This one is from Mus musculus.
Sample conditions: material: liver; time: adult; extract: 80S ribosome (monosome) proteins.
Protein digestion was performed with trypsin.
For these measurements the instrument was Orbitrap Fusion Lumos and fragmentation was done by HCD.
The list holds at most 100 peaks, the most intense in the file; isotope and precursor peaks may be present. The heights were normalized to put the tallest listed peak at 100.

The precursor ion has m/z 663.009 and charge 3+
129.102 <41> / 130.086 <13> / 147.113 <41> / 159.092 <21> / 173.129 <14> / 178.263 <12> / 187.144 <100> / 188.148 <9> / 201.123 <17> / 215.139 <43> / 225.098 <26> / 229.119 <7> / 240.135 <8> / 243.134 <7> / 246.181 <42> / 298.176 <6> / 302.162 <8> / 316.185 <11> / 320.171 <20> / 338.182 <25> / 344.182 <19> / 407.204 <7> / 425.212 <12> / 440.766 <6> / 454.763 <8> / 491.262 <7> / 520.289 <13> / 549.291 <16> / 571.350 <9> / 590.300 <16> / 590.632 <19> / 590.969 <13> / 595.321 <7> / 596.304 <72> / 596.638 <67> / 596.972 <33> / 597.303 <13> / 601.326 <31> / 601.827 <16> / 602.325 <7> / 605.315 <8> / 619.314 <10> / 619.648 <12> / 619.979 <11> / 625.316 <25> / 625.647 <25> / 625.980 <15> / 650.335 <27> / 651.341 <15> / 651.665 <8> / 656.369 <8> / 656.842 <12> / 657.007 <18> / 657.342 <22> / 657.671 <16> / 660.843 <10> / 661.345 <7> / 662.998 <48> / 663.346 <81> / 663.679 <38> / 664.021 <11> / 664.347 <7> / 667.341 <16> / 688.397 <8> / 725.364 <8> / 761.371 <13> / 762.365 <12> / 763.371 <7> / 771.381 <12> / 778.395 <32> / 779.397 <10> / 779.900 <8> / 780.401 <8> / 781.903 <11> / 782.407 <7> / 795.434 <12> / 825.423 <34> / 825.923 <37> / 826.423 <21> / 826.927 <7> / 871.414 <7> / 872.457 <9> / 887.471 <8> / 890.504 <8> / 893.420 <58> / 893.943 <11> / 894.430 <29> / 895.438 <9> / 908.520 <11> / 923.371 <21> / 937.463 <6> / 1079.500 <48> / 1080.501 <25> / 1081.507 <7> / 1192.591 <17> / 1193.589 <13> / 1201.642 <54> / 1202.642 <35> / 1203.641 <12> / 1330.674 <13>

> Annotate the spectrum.
596.30 y15(3+), 596.64 y15(3+) 13C, 893.42 y8, 1079.50 y9, 215.14 IE-CO internal, 246.18 y2, 147.11 y1, 129.10 y1-H2O, 825.92 y14(2+) 13C, 825.42 y14(2+), 596.97 y15(3+) 13C2, 778.40 y7, 894.43 y8 13C, 650.34 y6, 225.10 SH internal, 1080.50 y9 13C, 625.32 y16(3+), 338.18 b3, 625.65 y16(3+) 13C, 657.34 precursor-H2O(3+) 13C, 159.09 imm W, 826.42 y14(2+) 13C2, 320.17 b3-H2O, 657.01 precursor-H2O(3+), 1192.59 y10, 201.12 b2, 549.29 y5, 657.67 precursor-H2O(3+) 13C2, 667.34 b6, 625.98 y16(3+) 13C2, 651.34 y6 13C, 173.13 a2, 761.37 y7-NH3, 597.30 y15(3+) 13C3, 1193.59 y10 13C, 130.09 y1-NH3, 520.29 b5-H2O, 425.21 b4, 795.43 b7, 908.52 b8, 893.94 y15(2+), 781.90 y13(2+), 779.40 y7 13C, 660.84 y11(2+), 895.44 y8 13C2, 890.50 b8-H2O, 780.40 y7 13C2, 454.76 b8(2+), 605.32 b10(2+), 725.36 y12(2+), 826.93 y14(2+) 13C3, 243.13 IE internal, 229.12 EV internal, 782.41 y13(2+) 13C, 407.20 b4-H2O, 1081.51 y9 13C2, 871.41 b15(2+), 661.35 y11(2+) 13C, 937.46 y16(2+)

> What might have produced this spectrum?
LSHSIEKLWDQTSSEVK, 0.99